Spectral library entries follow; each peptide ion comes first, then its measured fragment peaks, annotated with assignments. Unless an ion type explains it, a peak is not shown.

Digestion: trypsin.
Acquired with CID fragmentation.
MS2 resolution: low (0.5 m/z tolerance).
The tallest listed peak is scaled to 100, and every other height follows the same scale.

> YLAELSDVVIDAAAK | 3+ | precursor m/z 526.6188
344.19 / 20.96 = y7^2+
360.25 / 7.73 = y4
446.37 / 15.25 = b8^2+
451.29 / 7.89 = y9^2+
475.27 / 41.21 = y5
476.27 / 9.43 = y5 M+1
477.41 / 10.78 = b4
495.83 / 64.31 = b9^2+
552.47 / 10.35 = b10^2+
588.38 / 100.00 = y6
589.51 / 11.76 = y6 M+1
651.47 / 9.19 = y13^2+
680.90 / 11.27 = b13^2+
687.44 / 67.14 = y7
688.40 / 15.67 = y7 M+1
792.47 / 30.22 = b7
793.48 / 7.97 = b7 M+1
873.48 / 6.38 = b8-H2O
891.47 / 60.01 = b8
892.49 / 26.12 = b8 M+1
990.63 / 17.63 = b9
How sure: very high